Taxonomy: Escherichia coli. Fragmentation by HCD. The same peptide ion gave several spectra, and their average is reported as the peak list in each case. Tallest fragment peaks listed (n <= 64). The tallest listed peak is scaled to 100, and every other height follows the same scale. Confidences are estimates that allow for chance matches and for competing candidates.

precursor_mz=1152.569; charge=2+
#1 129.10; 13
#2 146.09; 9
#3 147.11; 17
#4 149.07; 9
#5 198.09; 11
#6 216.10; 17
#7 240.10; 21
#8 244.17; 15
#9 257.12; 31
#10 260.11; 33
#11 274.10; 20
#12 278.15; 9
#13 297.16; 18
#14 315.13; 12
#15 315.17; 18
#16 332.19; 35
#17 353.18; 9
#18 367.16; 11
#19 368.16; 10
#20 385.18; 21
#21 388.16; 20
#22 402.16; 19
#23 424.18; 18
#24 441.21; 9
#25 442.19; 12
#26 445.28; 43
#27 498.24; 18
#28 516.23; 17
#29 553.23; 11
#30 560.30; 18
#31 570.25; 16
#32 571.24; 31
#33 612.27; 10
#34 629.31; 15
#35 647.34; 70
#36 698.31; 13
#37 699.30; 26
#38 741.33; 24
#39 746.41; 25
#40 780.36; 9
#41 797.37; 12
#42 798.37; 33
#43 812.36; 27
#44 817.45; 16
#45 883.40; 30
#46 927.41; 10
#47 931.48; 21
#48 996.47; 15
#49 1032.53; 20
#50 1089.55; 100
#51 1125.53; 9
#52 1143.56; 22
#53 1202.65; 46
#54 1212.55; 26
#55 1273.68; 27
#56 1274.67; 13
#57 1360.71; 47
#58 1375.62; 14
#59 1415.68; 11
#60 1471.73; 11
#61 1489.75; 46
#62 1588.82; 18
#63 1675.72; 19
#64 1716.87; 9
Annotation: 147.11 = y1 +K; 332.19 = y3 +GQ; 445.28 = y4 +L; 560.30 = y5 +D; 647.34 = y6 +S; 746.41 = y7 +V; 817.45 = y8 +A; 931.48 = y9 +N; 1032.53 = y10 +T; 1089.55 = y11 +G; 1202.65 = y12 +L; 1273.68 = y13 +A; 1360.71 = y14 +S; 1489.75 = y15 +E; 1588.82 = y16 +V; 1716.87 = y17 +Q; 216.10 = b2 +QS; 315.17 = b3 +V; 129.10 = y1-H2O; 1471.73 = y15-H2O; 198.09 = b2-H2O; 297.16 = b3-H2O; 385.18 = b4-NH3; 441.21 = b5-H2O; 442.19 = b5-NH3; 570.25 = b6-H2O; 571.24 = b6-NH3; 698.31 = b7-H2O; 699.30 = b7-NH3; 797.37 = b8-H2O; 798.37 = b8-NH3; 927.41 = b9-NH3; 1143.56 = precursor-H2O++; 274.10 = SGE internal; 315.13 = GEQ internal; 402.16 = SGEQ internal; 1274.67 = y13 iso1
Suggested sequence: QSVSGEQVESALGTNAVSDLGQK
Conf.: 99%
Modified residues: none
Chemical formula: C94H158N28O39
Intensity explained: 67%
Residues whose order the peaks leave open: Q1-S2, S4-E6, G21-Q22